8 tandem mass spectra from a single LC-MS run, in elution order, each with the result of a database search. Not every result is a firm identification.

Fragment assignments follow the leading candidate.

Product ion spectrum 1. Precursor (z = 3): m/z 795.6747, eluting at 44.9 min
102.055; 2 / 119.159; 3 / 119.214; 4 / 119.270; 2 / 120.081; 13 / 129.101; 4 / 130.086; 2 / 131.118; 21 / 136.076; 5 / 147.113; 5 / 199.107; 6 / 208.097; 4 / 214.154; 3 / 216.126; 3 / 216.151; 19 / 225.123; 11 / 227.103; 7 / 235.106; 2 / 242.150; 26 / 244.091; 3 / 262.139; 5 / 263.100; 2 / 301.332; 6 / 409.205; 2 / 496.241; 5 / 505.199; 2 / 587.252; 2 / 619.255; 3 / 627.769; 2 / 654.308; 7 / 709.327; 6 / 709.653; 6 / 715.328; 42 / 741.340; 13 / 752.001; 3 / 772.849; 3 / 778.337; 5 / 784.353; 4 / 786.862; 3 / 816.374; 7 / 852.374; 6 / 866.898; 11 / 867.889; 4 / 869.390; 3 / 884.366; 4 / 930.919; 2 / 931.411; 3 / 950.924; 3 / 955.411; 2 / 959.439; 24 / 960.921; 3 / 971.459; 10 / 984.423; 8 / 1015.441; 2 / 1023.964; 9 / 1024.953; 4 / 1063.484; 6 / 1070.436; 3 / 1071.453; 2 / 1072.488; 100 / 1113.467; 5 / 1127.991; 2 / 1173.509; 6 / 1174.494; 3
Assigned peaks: 147.113 y1 | 262.139 y2 | 409.205 y3 | 496.241 y4 | 654.308 y6 | 741.340 y7 | 869.390 y8 | 984.423 y9 | 1113.467 y10 | 884.366 y16^2 | 263.100 b2 | 505.199 b4 | 955.411 b8 | 1070.436 b9 | 129.101 y1-H2O | 130.086 y1-NH3 | 852.374 y8-NH3 | 627.769 b11-H2O^2 | 235.106 a2 | 102.055 immonium E | 120.081 immonium F
Best match: FDNQIHEADTTEDQSGTSFDK (prob. 99%)
Monoisotopic mass: 2384.0040 Da | Mass error: -0.7 ppm | Backbone bonds with an ion: 14 of 20 | Order not fixed by the main ion series: F1-D2, N3-Q4, H6-A8, G16-T17

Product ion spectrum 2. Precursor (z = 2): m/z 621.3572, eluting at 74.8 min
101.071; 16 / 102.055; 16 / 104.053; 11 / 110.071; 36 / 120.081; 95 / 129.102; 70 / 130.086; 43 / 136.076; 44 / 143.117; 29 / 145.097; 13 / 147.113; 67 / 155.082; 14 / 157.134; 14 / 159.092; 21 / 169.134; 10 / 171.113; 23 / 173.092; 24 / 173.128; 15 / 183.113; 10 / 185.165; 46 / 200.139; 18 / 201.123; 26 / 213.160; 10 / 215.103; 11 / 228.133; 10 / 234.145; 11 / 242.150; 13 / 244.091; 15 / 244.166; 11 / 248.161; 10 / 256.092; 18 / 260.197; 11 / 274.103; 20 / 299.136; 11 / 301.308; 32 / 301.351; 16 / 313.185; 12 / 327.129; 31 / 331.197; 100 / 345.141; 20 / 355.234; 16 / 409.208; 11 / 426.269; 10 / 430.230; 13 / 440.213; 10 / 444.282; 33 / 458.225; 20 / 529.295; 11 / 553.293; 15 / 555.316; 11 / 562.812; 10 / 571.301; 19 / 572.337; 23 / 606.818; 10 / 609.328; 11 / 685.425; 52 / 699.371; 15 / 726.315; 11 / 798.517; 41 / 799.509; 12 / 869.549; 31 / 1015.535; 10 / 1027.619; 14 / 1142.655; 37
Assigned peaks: 147.113 y1 | 234.145 y2 | 331.197 y3 | 444.282 y4 | 572.337 y5 | 685.425 y6 | 798.517 y7 | 869.549 y8 | 1027.619 y10 | 1142.655 y11 | 215.103 b2 | 129.102 y1-H2O | 130.086 y1-NH3 | 313.185 y3-H2O | 426.269 y4-H2O | 555.316 y5-NH3 | 562.812 y11-H2O^2 | 256.092 N[Deamidated]GT-H2O internal | 274.103 N[Deamidated]GT internal | 345.141 N[Deamidated]GTA internal | 355.234 IIQ internal | 101.071 immonium Q
Best match: VN[Deamidated]GTAIIQLPSK (prob. 99%)
Monoisotopic mass: 1240.7027 Da | Mass error: -2.3 ppm | Backbone bonds with an ion: 10 of 11 | Order not fixed by the main ion series: G3-T4

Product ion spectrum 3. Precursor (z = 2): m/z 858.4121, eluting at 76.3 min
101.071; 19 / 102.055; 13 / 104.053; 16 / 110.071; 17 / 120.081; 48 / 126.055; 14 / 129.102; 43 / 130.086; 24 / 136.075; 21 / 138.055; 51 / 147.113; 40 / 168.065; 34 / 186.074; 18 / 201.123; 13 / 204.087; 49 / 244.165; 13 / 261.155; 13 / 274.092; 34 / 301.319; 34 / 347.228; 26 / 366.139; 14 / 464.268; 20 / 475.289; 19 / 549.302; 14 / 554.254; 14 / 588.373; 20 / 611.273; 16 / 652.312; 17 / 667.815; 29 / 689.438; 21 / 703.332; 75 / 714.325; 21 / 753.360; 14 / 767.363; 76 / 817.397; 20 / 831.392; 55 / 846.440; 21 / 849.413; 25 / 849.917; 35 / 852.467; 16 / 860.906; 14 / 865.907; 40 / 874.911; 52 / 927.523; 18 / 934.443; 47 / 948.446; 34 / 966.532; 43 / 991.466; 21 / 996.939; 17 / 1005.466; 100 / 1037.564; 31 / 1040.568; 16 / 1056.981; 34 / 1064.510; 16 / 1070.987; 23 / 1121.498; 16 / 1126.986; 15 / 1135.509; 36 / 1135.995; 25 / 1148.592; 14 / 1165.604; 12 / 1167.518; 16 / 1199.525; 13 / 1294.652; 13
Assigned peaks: 147.113 y1 | 549.302 y5 | 652.312 y6 | 846.440 b7 | 1064.510 b8 | 1167.518 b9 | 129.102 y1-H2O | 130.086 y1-NH3 | 849.413 prec-H2O^2 | 101.071 immonium Q | 120.081 immonium F | 849.917 prec-H2O^2 iso1
Best match: RSIQFVDW[Dioxidation]CPTGFK (prob. 40%)

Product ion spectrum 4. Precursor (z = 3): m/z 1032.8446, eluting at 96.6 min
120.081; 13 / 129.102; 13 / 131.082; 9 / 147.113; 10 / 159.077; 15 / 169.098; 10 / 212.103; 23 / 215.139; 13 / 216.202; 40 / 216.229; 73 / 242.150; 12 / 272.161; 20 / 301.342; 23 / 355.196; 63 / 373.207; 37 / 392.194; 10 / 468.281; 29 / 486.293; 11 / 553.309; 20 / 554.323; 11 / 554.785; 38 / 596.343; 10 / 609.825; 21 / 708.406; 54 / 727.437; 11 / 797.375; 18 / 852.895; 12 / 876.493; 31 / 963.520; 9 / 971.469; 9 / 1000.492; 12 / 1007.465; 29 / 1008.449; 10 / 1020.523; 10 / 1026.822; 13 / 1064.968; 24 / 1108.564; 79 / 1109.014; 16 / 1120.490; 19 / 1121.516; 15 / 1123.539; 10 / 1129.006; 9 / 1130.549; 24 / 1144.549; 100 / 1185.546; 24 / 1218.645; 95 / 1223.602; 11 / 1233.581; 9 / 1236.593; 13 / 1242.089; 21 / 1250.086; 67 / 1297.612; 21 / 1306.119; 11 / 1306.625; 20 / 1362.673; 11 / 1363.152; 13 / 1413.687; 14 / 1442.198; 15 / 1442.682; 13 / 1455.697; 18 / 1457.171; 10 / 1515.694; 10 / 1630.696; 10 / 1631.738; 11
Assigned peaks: 147.113 y1 | 553.309 y4 | 797.375 y6 | 1108.564 y9 | 554.785 y9^2 | 1223.602 y10 | 1515.694 y12 | 1007.465 y16^2 | 1064.968 y17^2 | 1129.006 y18^2 | 1185.546 y19^2 | 1242.089 y20^2 | 1306.119 y21^2 | 1362.673 y22^2 | 159.077 b2 | 272.161 b3 | 373.207 b4 | 486.293 b5 | 727.437 b7 | 129.102 y1-H2O | 1120.490 y18-NH3^2 | 1233.581 y20-NH3^2 | 1297.612 y21-NH3^2 | 355.196 b4-H2O | 468.281 b5-H2O | 596.343 b6-H2O | 131.082 a2 | 215.139 LT internal | 242.150 IQ internal | 120.081 immonium F | 1306.625 y21^2 iso1
Best match: SALTIQLIQN[Deamidated]HFVDEYDPTIEDSYRK (prob. 98%)
Monoisotopic mass: 3095.5088 Da | Mass error: +1.0 ppm | Backbone bonds with an ion: 15 of 25 | Order not fixed by the main ion series: S1-A2, H11-D14, E15-Y16, P18-I20, E21-D22, S23-R25

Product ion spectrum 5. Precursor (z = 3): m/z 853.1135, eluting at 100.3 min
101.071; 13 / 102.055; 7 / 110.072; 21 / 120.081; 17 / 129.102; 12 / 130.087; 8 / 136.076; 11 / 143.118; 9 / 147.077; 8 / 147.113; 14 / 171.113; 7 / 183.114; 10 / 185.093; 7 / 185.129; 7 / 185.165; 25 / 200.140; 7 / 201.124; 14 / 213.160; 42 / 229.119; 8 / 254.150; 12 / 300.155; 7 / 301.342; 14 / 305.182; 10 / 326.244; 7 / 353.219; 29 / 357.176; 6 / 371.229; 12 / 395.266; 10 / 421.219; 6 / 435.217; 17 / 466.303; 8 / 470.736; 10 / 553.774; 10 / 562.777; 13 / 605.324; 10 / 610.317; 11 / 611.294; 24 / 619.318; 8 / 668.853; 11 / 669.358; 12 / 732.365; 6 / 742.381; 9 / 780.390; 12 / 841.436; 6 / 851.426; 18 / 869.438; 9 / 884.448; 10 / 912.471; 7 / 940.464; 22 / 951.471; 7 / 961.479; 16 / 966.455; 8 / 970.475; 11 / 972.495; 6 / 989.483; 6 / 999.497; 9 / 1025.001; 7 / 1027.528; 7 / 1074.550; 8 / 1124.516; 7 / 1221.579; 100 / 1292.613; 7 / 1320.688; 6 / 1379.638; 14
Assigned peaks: 147.113 y1 | 305.182 y3 | 961.479 y9 | 1074.550 y10 | 1320.688 y12 | 732.365 b6 | 869.438 b7 | 435.217 b7^2 | 940.464 b8 | 470.736 b8^2 | 562.777 b10^2 | 619.318 b11^2 | 668.853 b12^2 | 742.381 b13^2 | 129.102 y1-H2O | 130.087 y1-NH3 | 201.124 y4-NH3^2 | 851.426 b7-H2O | 553.774 b10-H2O^2 | 610.317 b11-H2O^2 | 841.436 a7 | 912.471 a8 | 300.155 VAE internal | 357.176 DAIG internal | 102.055 immonium E | 110.072 immonium H | 120.081 immonium F | 669.358 b12^2 iso1
Best match: FRVAEEHAPSIVFIDEIDAIGTK (prob. 90%)
Monoisotopic mass: 2556.3224 Da | Mass error: -1.5 ppm | Backbone bonds with an ion: 10 of 22 | Order not fixed by the main ion series: F1-E6, P9-S10, D15-I20, G21-T22

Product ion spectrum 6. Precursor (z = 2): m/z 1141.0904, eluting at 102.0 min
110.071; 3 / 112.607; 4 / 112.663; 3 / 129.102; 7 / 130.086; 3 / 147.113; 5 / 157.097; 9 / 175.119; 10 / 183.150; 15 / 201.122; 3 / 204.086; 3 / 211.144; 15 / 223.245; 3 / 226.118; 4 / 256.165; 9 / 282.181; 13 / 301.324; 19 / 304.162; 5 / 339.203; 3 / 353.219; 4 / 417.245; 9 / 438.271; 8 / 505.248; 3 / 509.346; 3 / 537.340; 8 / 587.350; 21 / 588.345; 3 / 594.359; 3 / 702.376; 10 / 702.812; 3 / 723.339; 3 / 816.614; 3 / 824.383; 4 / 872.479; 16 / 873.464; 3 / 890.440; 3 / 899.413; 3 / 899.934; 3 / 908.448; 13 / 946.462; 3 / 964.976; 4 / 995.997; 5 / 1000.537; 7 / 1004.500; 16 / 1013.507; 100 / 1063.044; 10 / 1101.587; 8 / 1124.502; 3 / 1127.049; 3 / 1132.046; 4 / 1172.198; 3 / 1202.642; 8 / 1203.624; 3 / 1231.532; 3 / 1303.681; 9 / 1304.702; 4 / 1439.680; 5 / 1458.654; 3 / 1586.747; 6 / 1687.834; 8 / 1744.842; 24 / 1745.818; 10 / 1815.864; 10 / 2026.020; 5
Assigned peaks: 175.119 y1 | 304.162 y2 | 417.245 y3 | 587.350 y5 | 702.376 y6 | 872.479 y8 | 1000.537 y9 | 1101.587 y10 | 1202.642 y11 | 1303.681 y12 | 1586.747 y15 | 1687.834 y16 | 1744.842 y17 | 1815.864 y18 | 908.448 y18^2 | 964.976 y19^2 | 2026.020 y20 | 1013.507 y20^2 | 1063.044 y21^2 | 157.097 b2 | 256.165 b3 | 353.219 b4 | 537.340 b6 | 594.359 b7 | 899.934 y18-NH3^2 | 1004.500 y20-H2O^2 | 129.102 a2 | 509.346 a6 | 183.150 PL-CO internal | 211.144 PL internal | 282.181 PLA internal | 339.203 PLAG internal
Best match: GVVPLAGTD[Dehydrated]GETTTQGLDGLLER (prob. 60%); alternatively GVVPLAGTDGE[Dehydrated]TTTQGLDGLLER (prob. 25%)
The site of the modification is ambiguous.

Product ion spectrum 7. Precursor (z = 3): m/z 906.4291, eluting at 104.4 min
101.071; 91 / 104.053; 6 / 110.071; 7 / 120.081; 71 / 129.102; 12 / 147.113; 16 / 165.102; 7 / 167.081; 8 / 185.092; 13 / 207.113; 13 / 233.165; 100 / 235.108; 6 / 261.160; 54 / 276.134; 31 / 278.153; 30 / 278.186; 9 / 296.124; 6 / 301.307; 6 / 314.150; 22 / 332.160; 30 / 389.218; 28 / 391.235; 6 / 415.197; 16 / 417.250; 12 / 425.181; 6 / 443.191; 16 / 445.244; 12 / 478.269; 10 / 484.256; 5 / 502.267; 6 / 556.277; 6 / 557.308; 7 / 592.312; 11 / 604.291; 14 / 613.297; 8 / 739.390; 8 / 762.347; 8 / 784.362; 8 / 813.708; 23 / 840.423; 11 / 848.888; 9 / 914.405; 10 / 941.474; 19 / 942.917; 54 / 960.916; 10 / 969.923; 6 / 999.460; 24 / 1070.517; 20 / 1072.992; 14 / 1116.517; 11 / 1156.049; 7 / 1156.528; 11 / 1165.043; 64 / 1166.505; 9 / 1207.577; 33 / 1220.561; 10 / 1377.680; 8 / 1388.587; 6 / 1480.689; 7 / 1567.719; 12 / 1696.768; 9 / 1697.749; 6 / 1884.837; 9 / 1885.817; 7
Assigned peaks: 147.113 y1 | 278.153 y2 | 391.235 y3 | 478.269 y4 | 592.312 y5 | 840.423 y7 | 941.474 y8 | 1070.517 y9 | 1207.577 y10 | 604.291 y10^2 | 1377.680 y12 | 1480.689 y13 | 1567.719 y14 | 784.362 y14^2 | 1696.768 y15 | 848.888 y15^2 | 914.405 y16^2 | 1884.837 y17 | 942.917 y17^2 | 999.460 y18^2 | 1072.992 y19^2 | 1116.517 y20^2 | 1165.043 y21^2 | 261.160 b2 | 389.218 b3 | 1220.561 b22^2 | 129.102 y1-H2O | 1156.528 y21-NH3^2 | 556.277 b5-NH3 | 233.165 a2 | 167.081 PS-H2O internal | 185.092 PS internal | 207.113 SF-CO internal | 235.108 SF internal | 276.134 FQ internal | 314.150 PSF-H2O internal | 332.160 PSF internal | 445.244 PSFL internal | 502.267 PSFLG internal | 101.071 immonium Q | 104.053 immonium M | 110.071 immonium H | 120.081 immonium F
Best match: LFQPSFLGMESCGIHETTFNSIMK (prob. 99%)
Monoisotopic mass: 2716.2699 Da | Mass error: -1.6 ppm | Backbone bonds with an ion: 20 of 23 | Order not fixed by the main ion series: L1-F2, G13-I14, T18-F19

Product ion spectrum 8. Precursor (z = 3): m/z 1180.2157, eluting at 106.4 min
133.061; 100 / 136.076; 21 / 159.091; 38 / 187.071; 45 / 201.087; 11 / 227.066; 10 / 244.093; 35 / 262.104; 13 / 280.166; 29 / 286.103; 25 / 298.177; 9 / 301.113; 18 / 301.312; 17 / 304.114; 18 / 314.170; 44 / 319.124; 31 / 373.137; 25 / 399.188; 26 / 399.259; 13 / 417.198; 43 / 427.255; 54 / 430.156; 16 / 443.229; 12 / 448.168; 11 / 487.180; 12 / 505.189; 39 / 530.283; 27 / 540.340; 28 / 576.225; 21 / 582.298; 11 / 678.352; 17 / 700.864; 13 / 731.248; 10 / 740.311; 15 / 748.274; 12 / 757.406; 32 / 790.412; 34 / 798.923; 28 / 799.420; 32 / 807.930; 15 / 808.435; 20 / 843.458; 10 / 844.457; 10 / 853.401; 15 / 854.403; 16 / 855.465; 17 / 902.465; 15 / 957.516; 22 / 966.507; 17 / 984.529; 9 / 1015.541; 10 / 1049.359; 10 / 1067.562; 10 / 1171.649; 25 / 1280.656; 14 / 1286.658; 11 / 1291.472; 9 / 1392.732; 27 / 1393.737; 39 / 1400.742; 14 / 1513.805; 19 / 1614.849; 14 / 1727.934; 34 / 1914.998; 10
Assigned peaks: 133.061 y1 | 262.104 y2 | 319.124 y3 | 448.168 y4 | 505.189 y5 | 576.225 y6 | 748.274 y8 | 1049.359 y11 | 1291.472 y13 | 304.114 b3 | 417.198 b4 | 530.283 b5 | 902.465 b8 | 1015.541 b9 | 1171.649 b10 | 700.864 b12^2 | 1513.805 b13 | 757.406 b13^2 | 1614.849 b14 | 807.930 b14^2 | 1727.934 b15 | 244.093 y2-H2O | 301.113 y3-H2O | 430.156 y4-H2O | 487.180 y5-H2O | 731.248 y8-NH3 | 286.103 b3-H2O | 399.188 b4-H2O | 798.923 b14-H2O^2 | 799.420 b14-NH3^2 | 855.465 b15-H2O^2 | 187.071 EG internal | 373.137 EGDA internal | 159.091 immonium W | 808.435 b14^2 iso1
Best match: DSTLIMQLLRDNLTLW[Oxidation]TSENQGDEGDAGEGEN isolated at M+1 (prob. 90%)
Monoisotopic mass: 3536.5849 Da | Backbone bonds with an ion: 19 of 31 | Order not fixed by the main ion series: D1-T3, M6-L8, D11-N12, W16-E19, N20-Q21, G22-E24, G25-D26

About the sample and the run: The specimen is from Mus musculus. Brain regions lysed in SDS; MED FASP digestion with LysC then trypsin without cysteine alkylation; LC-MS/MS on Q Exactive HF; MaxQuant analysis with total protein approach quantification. Sample details: strain: C57BL/10J; extract: SDS lysate, MED FASP LysC and trypsin digest. The digesting enzyme was trypsin. Note that the data were acquired on Q Exactive HF with HCD fragmentation.